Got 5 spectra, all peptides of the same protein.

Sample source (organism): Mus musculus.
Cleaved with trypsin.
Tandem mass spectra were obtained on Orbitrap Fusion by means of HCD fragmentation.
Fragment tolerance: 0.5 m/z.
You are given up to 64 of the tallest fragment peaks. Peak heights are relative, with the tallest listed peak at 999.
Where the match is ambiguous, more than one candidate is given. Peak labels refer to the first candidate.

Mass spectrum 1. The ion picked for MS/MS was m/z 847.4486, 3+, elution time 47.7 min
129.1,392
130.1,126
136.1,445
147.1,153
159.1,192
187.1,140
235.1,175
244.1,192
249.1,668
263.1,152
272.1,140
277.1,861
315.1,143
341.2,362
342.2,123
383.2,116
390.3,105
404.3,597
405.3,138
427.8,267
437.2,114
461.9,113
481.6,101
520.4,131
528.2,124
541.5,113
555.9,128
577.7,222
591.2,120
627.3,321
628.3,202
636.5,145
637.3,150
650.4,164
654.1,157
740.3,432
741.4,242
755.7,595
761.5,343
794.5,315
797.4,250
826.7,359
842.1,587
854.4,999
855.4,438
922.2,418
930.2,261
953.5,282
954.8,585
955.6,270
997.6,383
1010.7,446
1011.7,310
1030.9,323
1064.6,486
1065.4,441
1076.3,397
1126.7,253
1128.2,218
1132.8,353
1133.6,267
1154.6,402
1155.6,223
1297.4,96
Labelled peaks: 129.1 (y1-18); 136.1 (immonium Y); 147.1 (y1); 159.1 (immonium W); 249.1 (a2); 277.1 (b2); 390.3 (b3); 404.3 (y3); 405.3 (y3 isotope); 427.8 (y7^2+); 637.3 (b11^2+); 650.4 (y5); 755.7 (y20^3+); 761.5 (b6); 794.5 (b14^2+); 797.4 (y6); 826.7 (y15^2+); 854.4 (y7); 855.4 (y7 isotope); 953.5 (y8); 954.8 (y17^2+); 1076.3 (y19^2+); 1132.8 (y20^2+); 1154.6 (y10)
Top hit: YLIGWKKPEGTINSVGFMDTRK
Assignment confidence: 99%

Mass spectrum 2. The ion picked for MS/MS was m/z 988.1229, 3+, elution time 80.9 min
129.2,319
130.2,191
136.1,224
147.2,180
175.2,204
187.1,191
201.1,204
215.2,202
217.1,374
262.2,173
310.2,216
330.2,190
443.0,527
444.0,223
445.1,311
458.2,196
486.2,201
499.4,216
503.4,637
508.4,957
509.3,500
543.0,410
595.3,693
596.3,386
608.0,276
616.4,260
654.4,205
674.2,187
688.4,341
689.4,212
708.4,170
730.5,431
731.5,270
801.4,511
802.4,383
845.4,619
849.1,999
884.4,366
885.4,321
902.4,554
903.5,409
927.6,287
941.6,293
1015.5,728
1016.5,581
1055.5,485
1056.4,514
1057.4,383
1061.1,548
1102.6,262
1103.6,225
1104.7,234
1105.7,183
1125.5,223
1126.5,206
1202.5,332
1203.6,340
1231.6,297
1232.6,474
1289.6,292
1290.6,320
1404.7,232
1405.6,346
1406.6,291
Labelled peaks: 129.2 (y1-18); 136.1 (immonium Y); 147.2 (y1); 310.2 (y2); 458.2 (a4); 486.2 (b4); 508.4 (y4); 595.3 (y5); 616.4 (b11^2+); 688.4 (b6); 708.4 (y6); 730.5 (b13^2+); 801.4 (b7); 884.4 (b8-18); 902.4 (b8); 903.5 (b8 isotope); 1015.5 (b9); 1016.5 (b9 isotope); 1055.5 (y9); 1102.6 (b10); 1103.6 (b10 isotope); 1202.5 (y10); 1231.6 (b11); 1289.6 (y11); 1404.7 (y12)
Top hit: QRSNSDITISELDVDSFDECISPTYK
Assignment confidence: 98%

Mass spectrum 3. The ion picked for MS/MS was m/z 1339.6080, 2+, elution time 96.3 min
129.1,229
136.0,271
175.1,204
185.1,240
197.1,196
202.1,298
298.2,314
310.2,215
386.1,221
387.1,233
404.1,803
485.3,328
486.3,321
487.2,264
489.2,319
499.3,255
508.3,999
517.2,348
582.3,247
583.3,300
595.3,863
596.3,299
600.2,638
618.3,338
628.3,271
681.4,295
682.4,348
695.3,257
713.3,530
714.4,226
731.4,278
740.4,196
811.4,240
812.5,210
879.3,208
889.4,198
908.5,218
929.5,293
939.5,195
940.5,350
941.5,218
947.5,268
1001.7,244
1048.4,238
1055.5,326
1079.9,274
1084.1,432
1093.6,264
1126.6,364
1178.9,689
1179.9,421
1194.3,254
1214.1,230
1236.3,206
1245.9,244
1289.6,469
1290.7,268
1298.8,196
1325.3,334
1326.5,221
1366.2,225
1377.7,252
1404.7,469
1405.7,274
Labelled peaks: 129.1 (y1-18); 136.0 (immonium Y); 185.1 (b2-17); 202.1 (b2); 310.2 (y2); 386.1 (b4-18); 387.1 (b4-17); 404.1 (b4); 489.2 (a5); 499.3 (b5-18); 508.3 (y4); 517.2 (b5); 595.3 (y5); 596.3 (y5 isotope); 600.2 (b6-18); 618.3 (b6); 713.3 (b7-18); 731.4 (b7); 811.4 (y7); 929.5 (b9-18); 940.5 (y8); 941.5 (y8 isotope); 947.5 (b9); 1055.5 (y9); 1289.6 (y11); 1290.7 (y11 isotope); 1404.7 (y12); 1405.7 (y12 isotope)
Top hit: SNSDITISELDVDSFDECISPTYK
Assignment confidence: 99%

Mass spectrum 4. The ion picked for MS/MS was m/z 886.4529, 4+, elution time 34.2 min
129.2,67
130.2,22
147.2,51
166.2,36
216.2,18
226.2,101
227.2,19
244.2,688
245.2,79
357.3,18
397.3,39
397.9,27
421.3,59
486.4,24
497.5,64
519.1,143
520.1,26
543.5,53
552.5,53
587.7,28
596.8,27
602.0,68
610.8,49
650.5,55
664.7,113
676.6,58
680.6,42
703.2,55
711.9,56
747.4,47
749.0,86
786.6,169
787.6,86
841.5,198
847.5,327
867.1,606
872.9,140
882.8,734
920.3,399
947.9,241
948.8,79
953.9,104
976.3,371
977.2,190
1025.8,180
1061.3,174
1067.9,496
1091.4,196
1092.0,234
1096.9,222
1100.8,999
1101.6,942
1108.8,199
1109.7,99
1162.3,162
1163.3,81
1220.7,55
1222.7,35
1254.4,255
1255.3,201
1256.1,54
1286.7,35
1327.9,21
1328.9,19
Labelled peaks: 129.2 (y1-18); 147.2 (y1); 226.2 (y2-18); 244.2 (y2); 497.5 (y5); 519.1 (y10^2+ or b4); 587.7 (y11^2+); 610.8 (b12^2+); 664.7 (y13^2+); 676.6 (b13^2+); 711.9 (b14^2+); 786.6 (y8); 787.6 (y8 isotope); 920.3 (b27^3+); 947.9 (y18^2+); 953.9 (b28^3+); 976.3 (y19^2+); 1025.8 (y20^2+); 1061.3 (y21^2+); 1067.9 (b32^3+); 1096.9 (y22^2+); 1100.8 (b33^3+); 1108.8 (b22^2+); 1162.3 (y23^2+); 1220.7 (b12); 1254.4 (b25^2+); 1327.9 (y13); 1328.9 (y13 isotope)
Top hit: FRSQNGSLGSSVMAAVGPPRSEGPHHITSTPGVPK
Assignment confidence: 99%

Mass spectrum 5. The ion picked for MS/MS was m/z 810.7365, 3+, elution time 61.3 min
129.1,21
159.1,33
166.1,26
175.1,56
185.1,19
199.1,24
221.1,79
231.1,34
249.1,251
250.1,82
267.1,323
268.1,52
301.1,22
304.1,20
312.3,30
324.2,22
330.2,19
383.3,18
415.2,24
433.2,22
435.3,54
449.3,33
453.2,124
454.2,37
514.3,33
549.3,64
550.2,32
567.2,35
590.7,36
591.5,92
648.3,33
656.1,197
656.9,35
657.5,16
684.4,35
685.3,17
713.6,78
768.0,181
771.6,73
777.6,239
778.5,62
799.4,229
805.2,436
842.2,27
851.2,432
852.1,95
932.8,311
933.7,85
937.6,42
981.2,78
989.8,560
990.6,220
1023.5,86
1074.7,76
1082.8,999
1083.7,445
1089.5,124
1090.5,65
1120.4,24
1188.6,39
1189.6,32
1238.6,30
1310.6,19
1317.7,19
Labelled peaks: 159.1 (immonium W); 166.1 (y2^2+); 175.1 (y1); 249.1 (b2-18); 267.1 (b2); 435.3 (b3-18); 449.3 (y8^2+); 453.2 (b3); 454.2 (b3 isotope); 514.3 (y4-17); 549.3 (b4-18); 567.2 (b4); 591.5 (y11^2+); 656.1 (y12^2+); 684.4 (y6-17); 685.3 (y6-17 isotope); 713.6 (y13^2+); 777.6 (y15^2+); 851.2 (y16^2+); 932.8 (y17^2+); 937.6 (y9-17); 989.8 (y18^2+); 1082.8 (y19^2+); 1120.4 (b9); 1310.6 (y12)
Top hit: EHWNYFGADENLGPVAVSIRR
Assignment confidence: 99%

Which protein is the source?
Signal-induced proliferation-associated 1-like protein 1 (Sipa1l1, Q8C0T5).